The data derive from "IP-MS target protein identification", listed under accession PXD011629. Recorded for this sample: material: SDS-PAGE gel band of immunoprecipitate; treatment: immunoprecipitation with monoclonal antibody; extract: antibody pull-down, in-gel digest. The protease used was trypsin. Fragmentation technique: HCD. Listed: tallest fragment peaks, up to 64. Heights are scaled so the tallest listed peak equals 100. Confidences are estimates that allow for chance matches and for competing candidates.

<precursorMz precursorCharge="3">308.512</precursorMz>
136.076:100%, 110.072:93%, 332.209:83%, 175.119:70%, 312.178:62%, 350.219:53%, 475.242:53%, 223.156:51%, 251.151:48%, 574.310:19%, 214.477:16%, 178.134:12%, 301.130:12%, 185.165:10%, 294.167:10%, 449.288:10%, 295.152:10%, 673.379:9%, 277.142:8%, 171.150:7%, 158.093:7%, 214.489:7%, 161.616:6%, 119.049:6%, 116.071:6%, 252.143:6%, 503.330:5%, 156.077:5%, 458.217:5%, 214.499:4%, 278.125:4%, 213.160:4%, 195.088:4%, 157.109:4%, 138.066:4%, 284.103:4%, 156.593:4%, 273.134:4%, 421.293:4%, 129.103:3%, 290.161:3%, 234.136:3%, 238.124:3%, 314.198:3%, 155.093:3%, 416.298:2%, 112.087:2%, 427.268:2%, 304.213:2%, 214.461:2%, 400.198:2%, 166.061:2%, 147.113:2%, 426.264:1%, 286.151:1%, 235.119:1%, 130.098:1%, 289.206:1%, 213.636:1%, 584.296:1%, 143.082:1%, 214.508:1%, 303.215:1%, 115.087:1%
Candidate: HIVVYHR (confidence 99%)
Modified residues: none; Chemical formula: C43H66N14O9; Calculated monoisotopic mass: 922.5137 Da; Cleavages seen: 5 of 6; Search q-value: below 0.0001
Assigned peaks: 175.119 = y(1), 312.178 = y(2), 156.593 = y(2)++, 475.242 = y(3), 238.124 = y(3)++, 574.310 = y(4), 673.379 = y(5), 251.151 = b(2), 350.219 = b(3), 449.288 = b(4), 157.109 = y(1)-H2O, 158.093 = y(1)-NH3, 294.167 = y(2)-H2O, 295.152 = y(2)-NH3, 458.217 = y(3)-NH3, 332.209 = b(3)-H2O, 223.156 = a(2), 421.293 = a(4), 185.165 = internal IV-CO, 213.160 = internal IV, 273.134 = internal YH-CO, 301.130 = internal YH, 400.198 = internal VYH, 110.072 = imm(H), 112.087 = imm(R-NH3), 136.076 = imm(Y)